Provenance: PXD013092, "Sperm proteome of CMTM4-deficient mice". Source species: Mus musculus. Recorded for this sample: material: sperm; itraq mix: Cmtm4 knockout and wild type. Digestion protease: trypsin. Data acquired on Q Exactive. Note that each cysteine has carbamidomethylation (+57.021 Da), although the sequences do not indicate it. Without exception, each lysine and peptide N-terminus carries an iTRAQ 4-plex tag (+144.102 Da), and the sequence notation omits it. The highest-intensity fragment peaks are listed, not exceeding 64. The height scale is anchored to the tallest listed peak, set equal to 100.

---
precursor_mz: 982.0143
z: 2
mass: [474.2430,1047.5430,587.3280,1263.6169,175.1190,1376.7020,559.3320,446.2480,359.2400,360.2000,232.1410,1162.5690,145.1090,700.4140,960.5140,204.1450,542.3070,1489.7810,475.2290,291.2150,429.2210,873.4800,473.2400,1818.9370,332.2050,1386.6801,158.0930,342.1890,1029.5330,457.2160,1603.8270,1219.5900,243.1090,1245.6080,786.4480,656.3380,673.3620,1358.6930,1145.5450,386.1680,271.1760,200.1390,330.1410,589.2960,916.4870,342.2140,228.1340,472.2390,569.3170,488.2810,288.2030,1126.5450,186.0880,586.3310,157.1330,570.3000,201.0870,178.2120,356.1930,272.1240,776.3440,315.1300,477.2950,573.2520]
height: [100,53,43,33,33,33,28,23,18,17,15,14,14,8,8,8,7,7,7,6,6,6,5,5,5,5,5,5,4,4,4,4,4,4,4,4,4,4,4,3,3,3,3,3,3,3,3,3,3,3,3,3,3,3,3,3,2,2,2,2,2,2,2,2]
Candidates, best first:
- SQNIITDSSSLNAEAIR | confident, 99%
Mods: only the fixed ones; Precursor mass error: +0.0 ppm; Intensity explained: 89%; Protein match: Spectrin beta chain, non-erythrocytic 1 (Sptbn1, Q62261); Species: Mus musculus; Precursor neutral mass: 1962.014 Da; Residues whose order the peaks leave open: N12-A13
Fragment annotation: y1 = 175.1190; y2 = 288.2030; y3 = 359.2400; y4 = 488.2810; y6 = 673.3620; y7 = 786.4480; y8 = 873.4800; y9 = 960.5140; y10 = 1047.5430; y11 = 1162.5690; y12 = 1263.6169; y13 = 1376.7020; y14 = 1489.7810; y15 = 1603.8270; b1 = 232.1410; b2 = 360.2000; b3 = 474.2430; b4 = 587.3280; b5 = 700.4140; b7 = 916.4870; y1-NH3 = 158.0930; y2-NH3 = 271.1760; y3-NH3 = 342.2140; y6-NH3 = 656.3380; y10-H2O = 1029.5330; y11-NH3 = 1145.5450; y12-H2O = 1245.6080; y13-H2O = 1358.6930; b2-H2O = 342.1890; b3-NH3 = 457.2160; b4-H2O = 569.3170; b4-NH3 = 570.3000; a1 = 204.1450; a2 = 332.2050; a3 = 446.2480; a4 = 559.3320; internal NA = 186.0880; internal NI-CO = 200.1390; internal AE = 201.0870; internal NI = 228.1340; internal QN = 243.1090; internal AEA = 272.1240; internal NAE = 315.1300; internal QNI = 356.1930; internal NAEA = 386.1680; cleaved tag = 145.1090